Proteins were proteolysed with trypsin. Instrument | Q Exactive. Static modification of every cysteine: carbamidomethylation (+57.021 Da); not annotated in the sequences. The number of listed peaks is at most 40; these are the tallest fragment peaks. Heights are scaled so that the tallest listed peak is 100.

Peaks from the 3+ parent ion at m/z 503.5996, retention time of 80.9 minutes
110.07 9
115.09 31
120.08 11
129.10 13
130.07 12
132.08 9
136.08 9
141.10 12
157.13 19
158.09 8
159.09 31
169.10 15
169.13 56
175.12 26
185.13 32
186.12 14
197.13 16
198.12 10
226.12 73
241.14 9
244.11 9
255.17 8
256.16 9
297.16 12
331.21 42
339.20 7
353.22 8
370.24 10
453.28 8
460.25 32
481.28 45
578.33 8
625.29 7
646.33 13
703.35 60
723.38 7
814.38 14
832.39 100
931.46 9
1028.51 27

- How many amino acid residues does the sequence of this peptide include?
  Peptide length = 14 residues.

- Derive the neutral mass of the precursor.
  1507.777 Da = 3 × (m/z − 1.00728).

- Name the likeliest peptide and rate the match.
  LAAPQPVEGWEGVR
Conf.: 0.99

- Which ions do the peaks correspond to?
  141.10  internal AP-CO
157.13  a2
158.09  y1-NH3
159.09  imm(W)
169.10  internal AP
169.13  internal PV-CO
175.12  y1
185.13  b2
197.13  internal PV
198.12  internal PQ-CO
226.12  internal PQ
244.11  internal GW
256.16  b3
297.16  internal APQ
331.21  y3
353.22  b4
453.28  a5
460.25  y4
481.28  b5
578.33  b6
646.33  y5
703.35  y6
814.38  y7-H2O
832.39  y7
931.46  y8
1028.51  y9